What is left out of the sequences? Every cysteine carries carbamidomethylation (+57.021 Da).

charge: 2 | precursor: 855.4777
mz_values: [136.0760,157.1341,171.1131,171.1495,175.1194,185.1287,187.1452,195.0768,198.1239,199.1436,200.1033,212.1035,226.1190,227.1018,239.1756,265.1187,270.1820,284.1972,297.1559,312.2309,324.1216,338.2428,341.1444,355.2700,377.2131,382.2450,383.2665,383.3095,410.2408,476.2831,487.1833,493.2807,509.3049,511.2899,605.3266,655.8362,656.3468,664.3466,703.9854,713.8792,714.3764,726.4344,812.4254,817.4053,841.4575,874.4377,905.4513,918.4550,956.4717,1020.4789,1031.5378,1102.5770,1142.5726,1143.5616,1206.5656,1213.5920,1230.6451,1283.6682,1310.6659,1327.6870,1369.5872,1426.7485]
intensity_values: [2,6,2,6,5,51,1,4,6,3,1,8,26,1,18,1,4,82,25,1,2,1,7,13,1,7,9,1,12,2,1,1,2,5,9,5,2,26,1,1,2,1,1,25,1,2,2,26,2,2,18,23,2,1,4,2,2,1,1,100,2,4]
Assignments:
- y1 +R, 175.12
- y3 +TT, 377.21
- y4 +V, 476.28
- y5 +E, 605.33
- y7 +PD, 817.41
- y8 +T, 918.46
- y9 +I, 1031.54
- y10 +A, 1102.58
- y11 +Q, 1230.65
- y12 +P, 1327.69
- y12++, 664.35
- y13 +V, 1426.75
- y13++, 713.88
- b2 +IA, 185.13
- b3 +V, 284.20
- b4 +V, 383.27
- y12-NH3, 1310.67
- y12-NH3++, 655.84
- a2, 157.13
- a4, 355.27
- internal AV, 171.11
- internal VV-CO, 171.15
- internal PQ-CO, 198.12
- internal VV, 199.14
- internal QA, 200.10
- internal PQ, 226.12
- internal AVV, 270.18
- internal PQA, 297.16
- internal PQAI, 410.24
- internal PQAIT, 511.29
- y13++ isotope, 714.38
Assignment: IAVVPQAITPDEVTTR, 0.99
Formula: C75H128N20O25 | Monoisotopic mass: 1708.9359 Da | Precursor error: +2.9 ppm | Cleavages seen: 12 of 15 | From protein: Secreted periplasmic protein (Pden_2766, A1B5Q6) | Residues: 74-89 | Protein's organism: Paracoccus denitrificans | Measured neutral mass: 1708.941 Da
Further peaks fit a co-eluting peptide: NPEYWDAANVVM[+15.9949]ER (2+, m/z 855.38): b2 212.10, b3 341.14, y8 905.45, y9 1020.48, y10 1206.57

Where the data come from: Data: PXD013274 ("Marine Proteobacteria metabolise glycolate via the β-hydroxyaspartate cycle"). Sample organism: Paracoccus denitrificans PD1222. Sample details: strain: PD1222; material: cells; time: mid-exponential phase; extract: SDS lysate, tryptic peptides (SP3). Digestion: trypsin. Instrument of acquisition: Q Exactive.